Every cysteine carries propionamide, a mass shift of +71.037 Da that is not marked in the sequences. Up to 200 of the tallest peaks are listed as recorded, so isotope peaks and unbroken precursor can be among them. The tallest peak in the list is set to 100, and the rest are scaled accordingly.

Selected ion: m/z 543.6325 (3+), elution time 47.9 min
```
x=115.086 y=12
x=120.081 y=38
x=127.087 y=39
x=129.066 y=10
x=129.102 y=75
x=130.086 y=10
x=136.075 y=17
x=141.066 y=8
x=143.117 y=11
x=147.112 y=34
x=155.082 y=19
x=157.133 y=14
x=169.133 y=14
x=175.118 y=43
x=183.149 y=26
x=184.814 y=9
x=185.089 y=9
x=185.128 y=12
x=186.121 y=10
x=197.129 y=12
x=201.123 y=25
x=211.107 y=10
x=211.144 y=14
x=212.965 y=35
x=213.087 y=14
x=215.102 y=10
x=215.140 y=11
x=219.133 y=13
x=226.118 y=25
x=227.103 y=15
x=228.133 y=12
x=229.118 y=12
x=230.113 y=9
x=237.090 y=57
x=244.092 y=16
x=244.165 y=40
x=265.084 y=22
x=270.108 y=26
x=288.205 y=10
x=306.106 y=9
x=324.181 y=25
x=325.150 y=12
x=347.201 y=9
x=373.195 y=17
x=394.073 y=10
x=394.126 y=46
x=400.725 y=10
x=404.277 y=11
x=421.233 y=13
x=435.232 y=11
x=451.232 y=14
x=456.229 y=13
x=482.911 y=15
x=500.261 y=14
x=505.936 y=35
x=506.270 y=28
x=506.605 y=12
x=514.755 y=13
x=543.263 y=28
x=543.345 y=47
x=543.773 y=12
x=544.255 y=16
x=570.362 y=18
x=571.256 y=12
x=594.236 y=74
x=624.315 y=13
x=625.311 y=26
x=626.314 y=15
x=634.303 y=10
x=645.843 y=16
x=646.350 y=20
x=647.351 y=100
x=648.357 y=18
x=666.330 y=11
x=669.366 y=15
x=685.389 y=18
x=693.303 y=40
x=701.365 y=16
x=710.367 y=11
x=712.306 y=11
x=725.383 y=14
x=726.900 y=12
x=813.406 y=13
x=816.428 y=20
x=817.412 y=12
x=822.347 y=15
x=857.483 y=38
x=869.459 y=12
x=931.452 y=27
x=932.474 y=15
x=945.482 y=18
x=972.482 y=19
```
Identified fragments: {"175.118": "y1", "451.232": "y3", "226.118": "y3 2+", "647.351": "y5", "324.181": "y5 2+", "857.483": "y7", "645.843": "y11 2+", "505.936": "y13 3+", "211.144": "b2", "869.459": "b8", "435.232": "b8 2+", "701.365": "y12-NH3 2+", "183.149": "a2", "120.081": "immonium F", "506.270": "y13 3+ M+1", "506.605": "y13 3+ M+2", "646.350": "y11 2+ M+1", "648.357": "y5 M+1"}
Peptide candidates:
1. LPQTGM[Oxidation]KPLPVFER (99%)
PTMs: oxidation on M6
Chemical formula: C74H121N19O20S
Mass error: +0.0 ppm
Intensity explained: 26%
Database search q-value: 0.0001
Source protein: Nesprin-2 (SYNE2, F1MF78)
Residues: 3963-3976
Observed mass: 1627.876 Da

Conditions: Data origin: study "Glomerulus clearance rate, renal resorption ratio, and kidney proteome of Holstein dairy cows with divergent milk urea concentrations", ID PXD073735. The sample comes from Bos taurus. The study asks why Holstein dairy cows with high milk urea concentrations have lower renal clearance of urea, uric acid and creatinine. It compares renal clearance and the kidney cortex and medulla proteome of 9 high-milk-urea cows with 9 low-milk-urea cows kept on the same diet. Sample details: strain: German Holstein; material: kidney cortex and medulla; medium: total mixed ration, 15% crude protein. Digestion: trypsin. The mass spectrometer was Q Exactive HF.